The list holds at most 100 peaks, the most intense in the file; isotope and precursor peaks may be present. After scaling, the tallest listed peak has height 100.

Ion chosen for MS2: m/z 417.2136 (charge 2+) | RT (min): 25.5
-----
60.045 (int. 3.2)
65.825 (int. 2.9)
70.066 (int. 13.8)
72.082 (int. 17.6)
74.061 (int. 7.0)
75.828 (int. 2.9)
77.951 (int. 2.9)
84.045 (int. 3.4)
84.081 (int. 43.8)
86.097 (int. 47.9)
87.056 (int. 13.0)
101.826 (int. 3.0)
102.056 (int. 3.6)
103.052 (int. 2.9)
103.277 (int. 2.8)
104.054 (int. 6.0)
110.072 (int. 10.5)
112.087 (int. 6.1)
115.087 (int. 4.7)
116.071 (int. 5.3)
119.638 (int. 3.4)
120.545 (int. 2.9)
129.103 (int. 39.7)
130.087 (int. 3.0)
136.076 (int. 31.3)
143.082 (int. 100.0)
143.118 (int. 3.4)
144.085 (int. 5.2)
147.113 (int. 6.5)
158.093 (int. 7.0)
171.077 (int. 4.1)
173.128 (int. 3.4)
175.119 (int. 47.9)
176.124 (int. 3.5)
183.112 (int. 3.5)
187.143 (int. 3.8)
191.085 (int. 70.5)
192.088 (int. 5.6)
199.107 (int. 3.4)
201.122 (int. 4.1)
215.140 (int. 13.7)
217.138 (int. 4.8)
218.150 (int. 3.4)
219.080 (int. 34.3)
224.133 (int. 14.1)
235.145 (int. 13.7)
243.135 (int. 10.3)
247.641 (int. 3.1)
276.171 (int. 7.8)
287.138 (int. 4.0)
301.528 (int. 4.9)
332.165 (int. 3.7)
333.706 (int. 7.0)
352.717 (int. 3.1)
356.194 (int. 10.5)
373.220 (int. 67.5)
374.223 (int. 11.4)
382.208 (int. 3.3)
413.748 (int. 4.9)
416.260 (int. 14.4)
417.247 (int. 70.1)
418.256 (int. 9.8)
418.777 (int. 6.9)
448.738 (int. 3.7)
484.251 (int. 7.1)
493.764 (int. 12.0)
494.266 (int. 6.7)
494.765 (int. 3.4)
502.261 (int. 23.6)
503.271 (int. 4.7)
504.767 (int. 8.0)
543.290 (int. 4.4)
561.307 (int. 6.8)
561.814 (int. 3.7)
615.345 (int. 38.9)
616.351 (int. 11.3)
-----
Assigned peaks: [(60.05, "a1"), (70.07, "P immonium"), (74.06, "T immonium"), (84.05, "E-H2O immonium"), (86.10, "L/I immonium"), (102.06, "E immonium"), (104.05, "M immonium"), (112.09, "R-NH3 immonium"), (158.09, "y1-NH3"), (175.12, "y1"), (176.12, "y1 isotope"), (191.09, "a2"), (192.09, "a2 isotope"), (199.11, "internal-PT"), (215.14, "internal-LE-CO"), (219.08, "b2"), (243.14, "internal-LE"), (276.17, "y2"), (332.17, "b3"), (356.19, "y3-NH3"), (373.22, "y3"), (374.22, "y3 isotope"), (484.25, "y4-H2O"), (502.26, "y4"), (615.35, "y5"), (616.35, "y5 isotope")]
Top hit: SMLEPTR (99%)
Modifications: none
Mass error: +1.6 ppm
Order not shown by the fragments: S1-M2

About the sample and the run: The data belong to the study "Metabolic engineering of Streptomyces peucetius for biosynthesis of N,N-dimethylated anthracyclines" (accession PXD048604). The sample material stems from Streptomyces peucetius subsp. caesius. The industrial Streptomyces peucetius strain G001 was engineered with aclarubicin and rhodomycin pathway genes and a dnrS deletion to produce N,N-dimethylated anthracyclines. Label-free quantitative proteomics of the engineered strain MAG304, grown in E1 medium and harvested after 2, 3 or 4 days, was used to check whether the P450 DoxA is abundant enough. Protease used: trypsin. Fragment spectra were generated by HCD and measured on Q Exactive HF.